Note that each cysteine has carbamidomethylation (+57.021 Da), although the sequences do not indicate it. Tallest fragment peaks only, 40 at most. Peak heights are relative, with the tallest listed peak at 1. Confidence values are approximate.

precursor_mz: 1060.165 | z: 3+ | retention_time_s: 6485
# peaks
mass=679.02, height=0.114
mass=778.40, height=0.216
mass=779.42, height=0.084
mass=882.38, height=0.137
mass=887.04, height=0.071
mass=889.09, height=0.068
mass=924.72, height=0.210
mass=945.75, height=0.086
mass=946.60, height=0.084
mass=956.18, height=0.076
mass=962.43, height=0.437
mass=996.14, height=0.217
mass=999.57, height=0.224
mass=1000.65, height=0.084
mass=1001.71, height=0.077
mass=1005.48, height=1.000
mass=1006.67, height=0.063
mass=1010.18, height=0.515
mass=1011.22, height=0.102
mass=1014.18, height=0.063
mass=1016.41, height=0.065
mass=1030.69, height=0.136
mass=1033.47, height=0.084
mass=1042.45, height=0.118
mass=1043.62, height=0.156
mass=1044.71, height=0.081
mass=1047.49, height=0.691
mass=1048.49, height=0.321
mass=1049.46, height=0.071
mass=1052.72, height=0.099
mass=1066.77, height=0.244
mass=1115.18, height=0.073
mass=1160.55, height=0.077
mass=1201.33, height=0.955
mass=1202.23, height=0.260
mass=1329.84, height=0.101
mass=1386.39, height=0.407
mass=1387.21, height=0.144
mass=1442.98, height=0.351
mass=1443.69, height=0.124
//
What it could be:
* TTETSIDREGLRECQNQLPGDPCILEF [good]
Theoretical neutral mass: 3177.4707 Da | Bonds covered: 10 of 26 | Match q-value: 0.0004 | Protein match: Protocadherin-1 (PCDH1, Q08174) | Protein positions: 110-136 | Precursor neutral mass: 3177.473 Da | Order not fixed by the main ion series: T1-E9, G10-Q15, G20-D21, P22-C23, E26-F27
Marked peaks: y6+ = 778.40, y9+ = 1047.49, y10+ = 1160.55, b9+ = 1033.47, b15++ = 889.09, b16++ = 945.75, b17++ = 1010.18, b18++ = 1066.77, b19++ = 1115.18, b21++ = 1201.33, b23++ = 1329.84, b24++ = 1386.39, b24+++ = 924.72, b25++ = 1442.98, b25+++ = 962.43, b9-NH3+ = 1016.41, b26+++ or a9+ = 1005.48, y6+ isotope = 779.42, y9+ isotope = 1048.49

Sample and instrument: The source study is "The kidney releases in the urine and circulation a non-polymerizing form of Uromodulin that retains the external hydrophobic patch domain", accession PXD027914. Origin (species): Homo sapiens. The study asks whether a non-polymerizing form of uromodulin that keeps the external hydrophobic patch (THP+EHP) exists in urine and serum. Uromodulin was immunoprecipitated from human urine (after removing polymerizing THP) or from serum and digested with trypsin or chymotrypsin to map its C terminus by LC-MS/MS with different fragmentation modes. Immunoprecipitation with anti-THP+EHP antibody; urea denaturation, TCEP reduction, chloroacetamide alkylation, PNGase F deglycosylation, trypsin/LysC or chymotrypsin digestion, C18 cleanup; Orbitrap Fusion Lumos (CID or EThcD) or Exploris 480 with FAIMS. Conditions of this sample: method: Orbitrap Fusion Lumos, chymotrypsin digest, CID. Protease used: chymotrypsin. Tandem mass spectra were obtained by CID. Fragment tolerance: 0.5 m/z.